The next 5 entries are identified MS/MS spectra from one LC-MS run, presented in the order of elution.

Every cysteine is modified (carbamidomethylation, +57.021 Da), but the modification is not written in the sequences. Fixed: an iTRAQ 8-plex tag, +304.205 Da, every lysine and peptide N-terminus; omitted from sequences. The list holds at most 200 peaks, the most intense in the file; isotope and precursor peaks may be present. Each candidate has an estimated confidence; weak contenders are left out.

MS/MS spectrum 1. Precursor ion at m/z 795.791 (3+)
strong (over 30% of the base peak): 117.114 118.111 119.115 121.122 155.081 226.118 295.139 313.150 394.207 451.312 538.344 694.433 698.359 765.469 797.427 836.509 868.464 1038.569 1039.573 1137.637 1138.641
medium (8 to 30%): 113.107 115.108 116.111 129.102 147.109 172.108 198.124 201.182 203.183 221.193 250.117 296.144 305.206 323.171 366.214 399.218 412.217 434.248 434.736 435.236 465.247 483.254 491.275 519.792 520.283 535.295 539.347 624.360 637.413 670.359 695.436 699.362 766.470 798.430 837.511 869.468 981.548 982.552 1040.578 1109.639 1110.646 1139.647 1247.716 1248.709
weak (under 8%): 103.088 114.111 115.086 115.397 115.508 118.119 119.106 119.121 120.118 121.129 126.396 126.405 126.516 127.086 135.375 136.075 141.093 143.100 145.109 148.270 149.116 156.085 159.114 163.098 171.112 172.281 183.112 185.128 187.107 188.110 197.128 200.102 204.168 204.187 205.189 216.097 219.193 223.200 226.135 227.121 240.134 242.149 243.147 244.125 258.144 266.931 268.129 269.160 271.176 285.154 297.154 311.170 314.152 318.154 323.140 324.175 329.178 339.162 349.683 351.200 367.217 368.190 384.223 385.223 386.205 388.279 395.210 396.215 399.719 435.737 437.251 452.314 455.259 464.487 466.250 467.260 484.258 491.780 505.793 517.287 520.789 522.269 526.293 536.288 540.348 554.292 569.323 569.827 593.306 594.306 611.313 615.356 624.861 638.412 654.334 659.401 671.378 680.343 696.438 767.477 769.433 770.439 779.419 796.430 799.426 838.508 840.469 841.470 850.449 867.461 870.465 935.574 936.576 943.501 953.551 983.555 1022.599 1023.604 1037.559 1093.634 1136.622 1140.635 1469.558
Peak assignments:
* 451.312 = y1 +K
* 538.344 = y2 +S
* 637.413 = y3 +V
* 694.433 = y4 +G
* 765.469 = y5 +A
* 836.509 = y6 +A
* 935.574 = y7 +V
* 1022.599 = y8 +S
* 1093.634 = y9 +A
* 1247.716 = y11 +PG
* 624.360 = y11 2+
* 434.248 = b1 +E
* 535.295 = b2 +T
* 698.359 = b3 +Y
* 797.427 = b4 +V
* 868.464 = b5 +A
* 981.548 = b6 +L
* 1038.569 = b7 +G
* 1137.637 = b8 +V
* 615.356 = y11-H2O 2+
* 517.287 = b2-H2O
* 680.343 = b3-H2O
* 779.419 = b4-H2O
* 850.449 = b5-H2O
* 670.359 = a3
* 769.433 = a4
* 840.469 = a5
* 953.551 = a6
* 1109.639 = a8
* 127.086 = int(PG-CO)
* 155.081 = int(PG)
* 171.112 = int(VA)
* 185.128 = int(AL)
* 187.107 = int(SV)
* 197.128 = int(VP)
* 200.102 = int(AAG)
* 216.097 = int(GAS)
* 226.118 = int(PGA)
* 240.134 = int(ASV-H2O)
* 242.149 = int(ALG)
* 244.125 = int(GVS)
* 258.144 = int(ASV)
* 311.170 = int(GVPG)
* 313.150 = int(PGAS)
* 329.178 = int(ASVA)
* 412.217 = int(PGASV)
* 483.254 = int(PGASVA)
* 136.075 = imm. Y
* 113.107 = reporter
* 114.111 = reporter
* 115.108 = reporter
* 116.111 = reporter
* 117.114 = reporter
* 118.111 = reporter
* 118.119 = reporter
* 119.106 = reporter
* 119.115 = reporter
* 119.121 = reporter
* 120.118 = reporter
* 121.122 = reporter
* 156.085 = int(PG) isotope
* 188.110 = int(SV) isotope
* 227.121 = int(PGA) isotope
* 314.152 = int(PGAS) isotope
* 452.314 = y1 isotope
* 484.258 = int(PGASVA) isotope
* 539.347 = y2 isotope
* 540.348 = y2 2nd isotope
* 624.861 = y11 2+ isotope
* 638.412 = y3 isotope
* 695.436 = y4 isotope
* 696.438 = y4 2nd isotope
* 699.362 = b3 isotope
* 766.470 = y5 isotope
* 767.477 = y5 2nd isotope
* 770.439 = a4 isotope
* 798.430 = b4 isotope
* 799.426 = b4 2nd isotope
* 837.511 = y6 isotope
* 838.508 = y6 2nd isotope
* 841.470 = a5 isotope
* 869.468 = b5 isotope
* 870.465 = b5 2nd isotope
* 936.576 = y7 isotope
* 982.552 = b6 isotope
* 983.555 = b6 2nd isotope
* 1023.604 = y8 isotope
* 1039.573 = b7 isotope
* 1040.578 = b7 2nd isotope
* 1110.646 = a8 isotope
* 1138.641 = b8 isotope
* 1139.647 = b8 2nd isotope
* 1248.709 = y11 isotope
Peptide: ETYVALGVPGASVAAGVSK with an M+1 precursor (prob. 99%)
Chemical formula: C93[13C]14H178N26[15N]2O32 | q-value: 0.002 | Protein: Phycocyanin beta subunit (cpcB1, B0JHB5) | Position in protein: 115-133 | Organism: Microcystis aeruginosa | Order not fixed by the main ion series: P9-G10

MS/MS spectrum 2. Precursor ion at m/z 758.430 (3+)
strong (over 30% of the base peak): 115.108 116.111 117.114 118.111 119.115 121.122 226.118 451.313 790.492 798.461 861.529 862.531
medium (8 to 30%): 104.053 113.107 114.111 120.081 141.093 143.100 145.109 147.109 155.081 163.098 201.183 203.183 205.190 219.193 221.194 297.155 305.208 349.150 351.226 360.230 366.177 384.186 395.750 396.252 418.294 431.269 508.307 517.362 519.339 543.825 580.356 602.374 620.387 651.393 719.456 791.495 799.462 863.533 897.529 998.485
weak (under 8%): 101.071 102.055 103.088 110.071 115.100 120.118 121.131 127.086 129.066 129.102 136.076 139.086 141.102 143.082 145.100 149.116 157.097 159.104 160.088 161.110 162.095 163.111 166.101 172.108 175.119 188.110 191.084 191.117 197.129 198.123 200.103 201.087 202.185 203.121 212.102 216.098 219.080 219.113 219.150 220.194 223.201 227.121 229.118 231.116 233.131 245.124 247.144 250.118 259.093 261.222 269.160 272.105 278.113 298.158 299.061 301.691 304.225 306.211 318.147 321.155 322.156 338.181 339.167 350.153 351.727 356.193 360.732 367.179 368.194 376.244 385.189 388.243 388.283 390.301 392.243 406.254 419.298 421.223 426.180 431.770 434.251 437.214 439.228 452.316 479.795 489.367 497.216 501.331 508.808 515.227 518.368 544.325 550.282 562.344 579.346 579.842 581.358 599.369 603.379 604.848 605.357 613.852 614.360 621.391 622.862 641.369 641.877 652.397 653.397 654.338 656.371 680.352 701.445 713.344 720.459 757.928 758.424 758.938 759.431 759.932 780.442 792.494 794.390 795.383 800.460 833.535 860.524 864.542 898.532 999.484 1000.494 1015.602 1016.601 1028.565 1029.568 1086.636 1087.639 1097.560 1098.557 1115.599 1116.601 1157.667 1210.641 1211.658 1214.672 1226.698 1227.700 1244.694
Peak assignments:
* 451.313 = y1 +K
* 580.356 = y2 +E
* 651.393 = y3 +A
* 798.461 = y4 +F
* 897.529 = y5 +V
* 1028.565 = y6 +M
* 1115.599 = y7 +S
* 406.254 = b1 +T
* 519.339 = b2 +I
* 620.387 = b3 +T
* 719.456 = b4 +V
* 790.492 = b5 +A
* 861.529 = b6 +A
* 1015.602 = b8 +PG
* 1086.636 = b9 +A
* 1157.667 = b10 +A
* 562.344 = y2-H2O
* 780.442 = y4-H2O
* 501.331 = b2-H2O
* 602.374 = b3-H2O
* 701.445 = b4-H2O
* 1226.698 = b11-H2O
* 833.535 = a6
* 200.103 = int(GAA)
* 226.118 = int(APG)
* 297.155 = int(AAPG)
* 318.147 = int(SMV)
* 384.186 = int(PGAAS)
* 515.227 = int(PGAASM)
* 102.055 = imm. E
* 104.053 = imm. M
* 305.208 = cleaved tag
* 113.107 = reporter
* 114.111 = reporter
* 115.108 = reporter
* 116.111 = reporter
* 117.114 = reporter
* 118.111 = reporter
* 119.115 = reporter
* 120.118 = reporter
* 121.122 = reporter
* 227.121 = int(APG) isotope
* 298.158 = int(AAPG) isotope
* 306.211 = cleaved tag isotope
* 385.189 = int(PGAAS) isotope
* 452.316 = y1 isotope
* 581.358 = y2 isotope
* 603.379 = b3-H2O isotope
* 621.391 = b3 isotope
* 652.397 = y3 isotope
* 653.397 = y3 2nd isotope
* 720.459 = b4 isotope
* 791.495 = b5 isotope
* 792.494 = b5 2nd isotope
* 799.462 = y4 isotope
* 800.460 = y4 2nd isotope
* 862.531 = b6 isotope
* 863.533 = b6 2nd isotope
* 864.542 = b6 3rd isotope
* 898.532 = y5 isotope
* 1016.601 = b8 isotope
* 1029.568 = y6 isotope
* 1087.639 = b9 isotope
* 1116.601 = y7 isotope
* 1227.700 = b11-H2O isotope
Peptide: TITVAAPGAASMVFAEK with an M+1 precursor (prob. 99%)
Chemical formula: C88[13C]14H170N24[15N]2O29S | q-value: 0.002 | Protein: Water-soluble carotenoid protein (MAE_18910, B0JWN3) | Position in protein: 50-66 | Organism: Microcystis aeruginosa | Order not fixed by the main ion series: P7-G8

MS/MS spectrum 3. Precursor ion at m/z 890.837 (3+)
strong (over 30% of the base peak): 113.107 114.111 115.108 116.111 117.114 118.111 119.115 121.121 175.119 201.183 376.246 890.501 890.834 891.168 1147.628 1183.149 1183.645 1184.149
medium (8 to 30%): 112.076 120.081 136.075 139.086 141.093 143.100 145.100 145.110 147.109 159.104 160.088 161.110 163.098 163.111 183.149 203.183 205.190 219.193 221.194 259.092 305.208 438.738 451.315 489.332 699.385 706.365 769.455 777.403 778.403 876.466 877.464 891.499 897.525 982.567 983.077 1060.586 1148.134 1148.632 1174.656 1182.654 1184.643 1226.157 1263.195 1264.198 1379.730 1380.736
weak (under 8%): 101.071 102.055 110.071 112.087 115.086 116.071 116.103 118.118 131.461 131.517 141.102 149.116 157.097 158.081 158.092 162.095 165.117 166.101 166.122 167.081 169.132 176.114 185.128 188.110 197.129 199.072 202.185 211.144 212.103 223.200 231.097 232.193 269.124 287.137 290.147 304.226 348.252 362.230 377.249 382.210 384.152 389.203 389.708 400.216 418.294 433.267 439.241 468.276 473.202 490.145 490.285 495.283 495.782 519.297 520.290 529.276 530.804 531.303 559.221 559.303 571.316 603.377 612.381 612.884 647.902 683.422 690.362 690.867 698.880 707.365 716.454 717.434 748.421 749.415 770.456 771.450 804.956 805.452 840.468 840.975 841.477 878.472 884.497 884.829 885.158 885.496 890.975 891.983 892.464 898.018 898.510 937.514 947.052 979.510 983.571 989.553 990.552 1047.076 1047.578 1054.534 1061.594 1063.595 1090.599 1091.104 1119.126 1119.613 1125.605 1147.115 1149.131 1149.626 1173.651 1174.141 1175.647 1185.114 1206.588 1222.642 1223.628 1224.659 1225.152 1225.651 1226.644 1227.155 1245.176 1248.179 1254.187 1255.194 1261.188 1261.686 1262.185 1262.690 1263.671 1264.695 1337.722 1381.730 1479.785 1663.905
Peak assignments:
* 175.119 = y1 +R
* 290.147 = y2 +D
* 769.455 = y7
* 898.510 = y8 +E
* 571.316 = y10 2+ +SR
* 698.880 = y13 2+ +PSA
* 748.421 = y14 2+ +V
* 804.956 = y15 2+ +I
* 840.468 = y16 2+ +A
* 1147.115 = y23 2+
* 376.246 = b1 +A
* 433.267 = b2 +G
* 490.285 = b3 +G
* 706.365 = b5 +SE
* 777.403 = b6 +A
* 876.466 = b7 +V
* 989.553 = b8 +I
* 1060.586 = b9 +A
* 1173.651 = b10 +I
* 158.092 = y1-NH3
* 519.297 = y9-NH3 2+
* 1379.730 = y13-NH3
* 690.362 = y13-NH3 2+
* 559.303 = b4-H2O
* 990.552 = b18-NH3 2+
* 348.252 = a1
* 884.497 = parent-NH3 3+
* 102.055 = imm. E
* 112.087 = imm. R-NH3
* 305.208 = cleaved tag
* 113.107 = reporter
* 114.111 = reporter
* 115.108 = reporter
* 116.103 = reporter
* 116.111 = reporter
* 117.114 = reporter
* 118.111 = reporter
* 118.118 = reporter
* 119.115 = reporter
* 121.121 = reporter
* 377.249 = b1 isotope
* 690.867 = y13-NH3 2+ isotope
* 699.385 = y13 2+ isotope
* 707.365 = b5 isotope
* 770.456 = y7 isotope
* 778.403 = b6 isotope
* 805.452 = y15 2+ isotope
* 840.975 = y16 2+ isotope
* 841.477 = y16 2+ 2nd isotope
* 877.464 = b7 isotope
* 878.472 = b7 2nd isotope
* 884.829 = parent-NH3 3+ isotope
* 885.158 = parent-NH3 3+ 2nd isotope
* 885.496 = parent-NH3 3+ 3rd isotope
* 1061.594 = b9 isotope
* 1174.656 = b10 isotope
* 1380.736 = y13-NH3 isotope
* 1381.730 = y13-NH3 2nd isotope
Peptide: AGGSEAVIAIVPSASREPVLIGDR with an M+2 precursor (prob. 99%)
Chemical formula: C109[13C]7H198N33[15N]O37 | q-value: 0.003 | Protein: Cyanophycinase (cphB, B0JJC5) | Position in protein: 45-68 | Organism: Microcystis aeruginosa | Order not fixed by the main ion series: S4-E5, P12-A14, S15-R16, P18-G22

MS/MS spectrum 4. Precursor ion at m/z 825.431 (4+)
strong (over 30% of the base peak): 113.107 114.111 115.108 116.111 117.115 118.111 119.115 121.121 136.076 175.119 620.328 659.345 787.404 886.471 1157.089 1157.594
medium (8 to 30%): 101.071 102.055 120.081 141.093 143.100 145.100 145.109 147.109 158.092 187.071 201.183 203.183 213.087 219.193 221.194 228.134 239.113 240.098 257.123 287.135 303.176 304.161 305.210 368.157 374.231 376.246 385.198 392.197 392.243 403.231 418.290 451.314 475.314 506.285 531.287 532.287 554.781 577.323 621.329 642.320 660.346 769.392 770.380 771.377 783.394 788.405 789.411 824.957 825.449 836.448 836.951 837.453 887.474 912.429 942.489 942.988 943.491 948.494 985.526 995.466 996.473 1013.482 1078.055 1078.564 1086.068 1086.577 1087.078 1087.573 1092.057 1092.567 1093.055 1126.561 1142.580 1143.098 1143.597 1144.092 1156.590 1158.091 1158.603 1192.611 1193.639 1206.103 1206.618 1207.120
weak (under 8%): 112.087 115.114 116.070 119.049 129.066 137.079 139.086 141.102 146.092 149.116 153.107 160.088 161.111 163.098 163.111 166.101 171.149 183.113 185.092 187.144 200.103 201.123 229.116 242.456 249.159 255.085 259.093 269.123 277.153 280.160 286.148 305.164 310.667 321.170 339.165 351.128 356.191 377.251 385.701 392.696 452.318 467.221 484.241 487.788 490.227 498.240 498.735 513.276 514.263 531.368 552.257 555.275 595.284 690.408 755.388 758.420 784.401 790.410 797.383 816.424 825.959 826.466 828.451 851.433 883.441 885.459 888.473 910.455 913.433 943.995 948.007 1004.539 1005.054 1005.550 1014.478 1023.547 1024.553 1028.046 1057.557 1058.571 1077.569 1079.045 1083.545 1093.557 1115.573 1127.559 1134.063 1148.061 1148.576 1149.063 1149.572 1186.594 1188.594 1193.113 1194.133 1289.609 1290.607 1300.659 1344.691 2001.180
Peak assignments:
* 175.119 = y1 +R
* 304.161 = y2 +E
* 403.231 = y3 +V
* 531.287 = y4 +Q
* 659.345 = y5 +Q
* 787.404 = y6 +Q
* 886.471 = y7 +V
* 985.526 = y8 +V
* 1300.659 = y11 +GEE
* 948.007 = y16 2+
* 1004.539 = y17 2+ +I
* 1086.068 = y18 2+ +Y
* 392.243 = b1 +S
* 506.285 = b2 +N
* 620.328 = b3 +N
* 783.394 = b4 +Y
* 912.429 = b5 +E
* 1013.482 = b6 +T
* 1126.561 = b7 +L
* 1289.609 = b8 +Y
* 836.448 = b11 2+ +ILR
* 942.489 = b13 2+ +PD
* 1092.057 = b16 2+ +LGE
* 1156.590 = b17 2+ +E
* 1206.103 = b18 2+ +V
* 158.092 = y1-NH3
* 286.148 = y2-H2O
* 287.135 = y2-NH3
* 513.276 = y4-H2O
* 514.263 = y4-NH3
* 642.320 = y5-NH3
* 321.170 = y5-H2O 2+
* 769.392 = y6-H2O
* 770.380 = y6-NH3
* 385.198 = y6-H2O 2+
* 1077.569 = y18-NH3 2+
* 995.466 = b6-H2O
* 1083.545 = b16-NH3 2+
* 1148.061 = b17-NH3 2+
* 185.092 = int(PD-CO)
* 187.071 = int(GE)
* 201.123 = int(DL-CO)
* 213.087 = int(PD)
* 228.134 = int(VQ)
* 229.116 = int(DL)
* 249.159 = int(LY-CO)
* 257.123 = int(QQ)
* 259.093 = int(EE)
* 277.153 = int(LY)
* 356.191 = int(VQQ)
* 101.071 = imm. Q
* 102.055 = imm. E
* 112.087 = imm. R-NH3
* 136.076 = imm. Y
* 305.210 = cleaved tag
* 113.107 = reporter
* 114.111 = reporter
* 115.108 = reporter
* 115.114 = reporter
* 116.111 = reporter
* 117.115 = reporter
* 118.111 = reporter
* 119.115 = reporter
* 121.121 = reporter
* 137.079 = imm. Y isotope
* 305.164 = y2 isotope
* 385.701 = y6-H2O 2+ isotope
* 532.287 = y4 isotope
* 621.329 = b3 isotope
* 660.346 = y5 isotope
* 771.377 = y6-NH3 isotope
* 784.401 = b4 isotope
* 788.405 = y6 isotope
* 789.411 = y6 2nd isotope
* 790.410 = y6 3rd isotope
* 836.951 = b11 2+ isotope
* 837.453 = b11 2+ 2nd isotope
* 887.474 = y7 isotope
* 888.473 = y7 2nd isotope
* 913.433 = b5 isotope
* 942.988 = b13 2+ isotope
* 943.491 = b13 2+ 2nd isotope
* 943.995 = b13 2+ 3rd isotope
* 996.473 = b6-H2O isotope
* 1014.478 = b6 isotope
* 1086.577 = y18 2+ isotope
* 1087.078 = y18 2+ 2nd isotope
* 1087.573 = y18 2+ 3rd isotope
* 1092.567 = b16 2+ isotope
* 1127.559 = b7 isotope
* 1157.089 = b17 2+ isotope
* 1157.594 = b17 2+ 2nd isotope
* 1158.091 = b17 2+ 3rd isotope
* 1290.607 = b8 isotope
Peptide: SNNYETLYILRPDLGEEVVQQQVER with an M+2 precursor (prob. 99%)
Chemical formula: C137[13C]7H230N39[15N]O48 | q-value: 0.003 | Protein: Small ribosomal subunit protein bS6 (rpsF, B0JSQ9) | Position in protein: 2-26 | Organism: Microcystis aeruginosa | Order not fixed by the main ion series: L10-R11, P12-D13, G15-E16

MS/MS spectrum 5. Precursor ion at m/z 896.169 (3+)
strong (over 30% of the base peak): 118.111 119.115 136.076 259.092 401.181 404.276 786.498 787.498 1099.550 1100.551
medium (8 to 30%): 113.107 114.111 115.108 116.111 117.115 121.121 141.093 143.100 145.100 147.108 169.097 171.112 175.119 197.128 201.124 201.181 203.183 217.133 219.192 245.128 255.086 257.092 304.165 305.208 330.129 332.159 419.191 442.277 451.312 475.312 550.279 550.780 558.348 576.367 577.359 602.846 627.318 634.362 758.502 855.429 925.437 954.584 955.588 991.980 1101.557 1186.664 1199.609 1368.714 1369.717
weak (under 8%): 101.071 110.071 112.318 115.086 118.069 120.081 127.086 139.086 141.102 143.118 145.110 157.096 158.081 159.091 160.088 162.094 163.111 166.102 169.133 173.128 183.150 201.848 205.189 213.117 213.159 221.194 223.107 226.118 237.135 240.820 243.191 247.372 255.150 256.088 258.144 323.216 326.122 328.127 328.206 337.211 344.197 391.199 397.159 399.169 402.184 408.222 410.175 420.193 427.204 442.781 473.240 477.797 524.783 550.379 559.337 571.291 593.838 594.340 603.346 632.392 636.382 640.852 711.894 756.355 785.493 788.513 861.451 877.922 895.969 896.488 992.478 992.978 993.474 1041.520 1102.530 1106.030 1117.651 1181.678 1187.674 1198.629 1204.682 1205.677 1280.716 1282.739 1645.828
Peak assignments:
* 175.119 = y1 +R
* 427.204 = y3 +HD
* 627.318 = y5 +TV
* 756.355 = y6 +E
* 855.429 = y7 +V
* 1099.550 = y9 +PF
* 550.279 = y9 2+
* 1198.629 = y10 +V
* 1368.714 = y12 +GL
* 404.276 = b1 +V
* 475.312 = b2 +A
* 576.367 = b3 +T
* 786.498 = b5 +PI
* 954.584 = b7 +PA
* 1117.651 = b8 +Y
* 1204.682 = b9 +S
* 410.175 = y3-NH3
* 558.348 = b3-H2O
* 1186.664 = b9-H2O
* 758.502 = a5
* 141.102 = int(PA-CO)
* 143.118 = int(IG-CO)
* 169.097 = int(PA)
* 169.133 = int(VP-CO)
* 171.112 = int(IG)
* 173.128 = int(SI-CO)
* 197.128 = int(VP)
* 201.124 = int(SI)
* 213.159 = int(LV)
* 217.133 = int(PF-CO)
* 237.135 = int(VH)
* 245.128 = int(PF)
* 258.144 = int(SIG)
* 332.159 = int(PAY)
* 344.197 = int(VPF)
* 419.191 = int(PAYS)
* 473.240 = int(PFVE)
* 110.071 = imm. H
* 136.076 = imm. Y
* 113.107 = reporter
* 114.111 = reporter
* 115.108 = reporter
* 116.111 = reporter
* 117.115 = reporter
* 118.111 = reporter
* 119.115 = reporter
* 121.121 = reporter
* 420.193 = int(PAYS) isotope
* 550.780 = y9 2+ isotope
* 787.498 = b5 isotope
* 955.588 = b7 isotope
* 1100.551 = y9 isotope
* 1101.557 = y9 2nd isotope
* 1187.674 = b9-H2O isotope
* 1205.677 = b9 isotope
* 1369.717 = y12 isotope
Peptide: VATPIPAYSIGLVPFVETVHDR with an M+1 precursor (prob. 99%)
Chemical formula: C118[13C]7H197N30[15N]O34 | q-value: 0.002 | Protein: Radical SAM core domain-containing protein (MAE_04140, B0JN72) | Position in protein: 232-253 | Organism: Microcystis aeruginosa | Order not fixed by the main ion series: P4-I5, P6-A7, G11-L12, P14-F15, T18-V19, H20-D21

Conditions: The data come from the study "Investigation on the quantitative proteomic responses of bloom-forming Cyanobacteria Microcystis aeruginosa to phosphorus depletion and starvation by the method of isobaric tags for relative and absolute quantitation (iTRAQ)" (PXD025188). The sample originates from Microcystis aeruginosa. Cells ground in liquid nitrogen, TCA/acetone precipitation, SDT lysis, FASP trypsin digestion, 8-plex iTRAQ labelling, pooled, SCX fractionation into 15 fractions, C18 nanoLC-MS/MS (60 min) on Q Exactive, positive mode, top-10 HCD. Sample details: strain: FACHB-905; material: cells; medium: BG-11 with varied phosphorus; time: 7 days; mixed conditions: phosphorus 5.4 mg/L (2 replicates), 0.054 mg/L (3 replicates), 0 mg/L (3 replicates); fraction: SCX fraction 8. Cleaved with trypsin. Fragmentation was carried out by HCD, with Q Exactive HF as the instrument.